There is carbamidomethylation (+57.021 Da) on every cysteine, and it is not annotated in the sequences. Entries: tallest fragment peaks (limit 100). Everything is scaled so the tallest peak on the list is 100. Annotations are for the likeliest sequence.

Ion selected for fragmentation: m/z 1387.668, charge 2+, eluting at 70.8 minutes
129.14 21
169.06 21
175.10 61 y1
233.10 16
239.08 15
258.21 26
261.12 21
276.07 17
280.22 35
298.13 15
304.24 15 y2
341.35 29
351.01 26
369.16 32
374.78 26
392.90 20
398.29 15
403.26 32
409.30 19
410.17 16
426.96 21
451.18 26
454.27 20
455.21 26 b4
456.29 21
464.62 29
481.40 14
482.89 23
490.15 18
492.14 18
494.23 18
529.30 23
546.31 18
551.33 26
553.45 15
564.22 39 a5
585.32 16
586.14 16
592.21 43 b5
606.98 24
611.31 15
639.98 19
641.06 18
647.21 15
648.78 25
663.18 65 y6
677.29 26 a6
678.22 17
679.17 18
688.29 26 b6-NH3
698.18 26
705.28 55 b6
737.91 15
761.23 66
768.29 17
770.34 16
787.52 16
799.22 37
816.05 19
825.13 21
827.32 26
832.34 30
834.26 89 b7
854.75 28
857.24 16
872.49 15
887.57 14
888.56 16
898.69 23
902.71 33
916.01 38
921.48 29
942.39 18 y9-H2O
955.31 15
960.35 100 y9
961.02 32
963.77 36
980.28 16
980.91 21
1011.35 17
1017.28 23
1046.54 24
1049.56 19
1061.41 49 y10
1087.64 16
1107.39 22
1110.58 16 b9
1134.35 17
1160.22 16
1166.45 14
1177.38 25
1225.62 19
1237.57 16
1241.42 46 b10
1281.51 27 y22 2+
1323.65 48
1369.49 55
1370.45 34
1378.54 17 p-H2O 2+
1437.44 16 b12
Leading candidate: LVQNHLEEM(ox)MPVIYTPTVGAACER
ID confidence: good
Other contenders: LVQNHLEEMM(ox)PVIYTPTVGAACER (speculative)
These differ only in where the modification sits.
Elemental formula: C119H192N32O38S3 | Calculated mass: 2773.3237 Da | Share of listed intensity explained: 28% | Cleavages seen: 13 of 23 | Residues the ladder does not order: L1-V2, Q3-N4, E8-M9, P11-V12, I13-Y14, P16-V18, G19-C22

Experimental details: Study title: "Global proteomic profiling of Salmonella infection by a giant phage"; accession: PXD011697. Biological source: Salmonella phage SPN3US. Sample details: material: cells; medium: M9CA medium with glucose. The protease here was trypsin. Recorded on Orbitrap Fusion Lumos. Fragment masses are of low resolution, good to about 0.5 m/z.